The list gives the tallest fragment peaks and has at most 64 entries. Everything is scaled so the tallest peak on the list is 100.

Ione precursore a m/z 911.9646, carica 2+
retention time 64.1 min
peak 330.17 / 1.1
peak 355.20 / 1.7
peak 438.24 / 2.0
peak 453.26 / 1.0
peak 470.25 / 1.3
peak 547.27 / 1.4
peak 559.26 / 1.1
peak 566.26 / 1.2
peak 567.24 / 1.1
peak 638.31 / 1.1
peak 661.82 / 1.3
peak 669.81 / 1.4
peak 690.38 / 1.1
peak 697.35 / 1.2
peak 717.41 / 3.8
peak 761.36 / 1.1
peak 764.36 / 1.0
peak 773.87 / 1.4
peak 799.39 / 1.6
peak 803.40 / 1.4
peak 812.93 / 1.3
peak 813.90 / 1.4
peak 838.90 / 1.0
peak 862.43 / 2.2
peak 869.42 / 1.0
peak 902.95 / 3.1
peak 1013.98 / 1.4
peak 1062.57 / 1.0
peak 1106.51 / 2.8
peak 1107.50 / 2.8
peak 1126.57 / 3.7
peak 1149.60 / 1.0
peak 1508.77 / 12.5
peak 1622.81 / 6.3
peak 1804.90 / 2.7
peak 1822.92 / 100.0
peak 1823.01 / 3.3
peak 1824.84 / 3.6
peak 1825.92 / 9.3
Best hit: TDLTGSVSTISAATITER [60%]
Precursor neutral mass: 1821.915 Da
Peak labels: y6 (690.38), y10 (1062.57), y11 (1149.60), b8 (761.36), b9 (862.43)

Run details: Sample: Flavobacterium johnsoniae. Sample conditions: medium: CYE medium. Digestion enzyme: trypsin. Acquired on timsTOF Pro.